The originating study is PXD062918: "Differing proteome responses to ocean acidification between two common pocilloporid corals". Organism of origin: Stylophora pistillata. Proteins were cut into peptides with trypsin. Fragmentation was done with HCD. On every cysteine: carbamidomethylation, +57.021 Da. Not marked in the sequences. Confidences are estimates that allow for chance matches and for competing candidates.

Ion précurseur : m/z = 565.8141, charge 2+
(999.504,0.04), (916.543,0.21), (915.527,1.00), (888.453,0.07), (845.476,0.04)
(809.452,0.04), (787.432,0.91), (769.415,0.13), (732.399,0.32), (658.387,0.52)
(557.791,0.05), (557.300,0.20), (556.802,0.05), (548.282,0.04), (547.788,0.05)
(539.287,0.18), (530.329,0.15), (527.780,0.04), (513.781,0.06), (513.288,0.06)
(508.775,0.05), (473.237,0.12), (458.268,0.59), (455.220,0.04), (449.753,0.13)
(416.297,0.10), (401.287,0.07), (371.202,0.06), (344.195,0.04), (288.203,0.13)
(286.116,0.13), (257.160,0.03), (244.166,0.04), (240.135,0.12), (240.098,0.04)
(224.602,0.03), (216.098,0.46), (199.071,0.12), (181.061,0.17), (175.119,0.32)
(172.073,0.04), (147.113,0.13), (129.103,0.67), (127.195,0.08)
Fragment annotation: y1 at 175.119, y2 at 288.203, y3 at 401.287, y4 at 530.329, y5 at 658.387, y6 at 787.432, y7 at 915.527, y7^2 at 458.268, b2 at 216.098, b3 at 344.195, b4 at 473.237, y6-H2O at 769.415, y7-NH3^2 at 449.753, y8-H2O^2 at 513.288, y8-NH3^2 at 513.781, b2-NH3 at 199.071, precursor-H2O^2 at 556.802, precursor-NH3^2 at 557.300, internal-QK at 257.160
Peptide: SQKEQEIIR
Confidence: very high, 99%
Runners-up: -
Modified residues: none; Elemental formula: C47H83N15O17; Calculated monoisotopic mass: 1129.6091 Da; Matched intensity: 65%; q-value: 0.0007; Protein: calcium/calmodulin-dependent protein kinase (CaMKII, A0A2B4SUD1); Taxon: Stylophora pistillata; Measured neutral mass: 1129.614 Da; Residues the ladder does not order: S1-Q2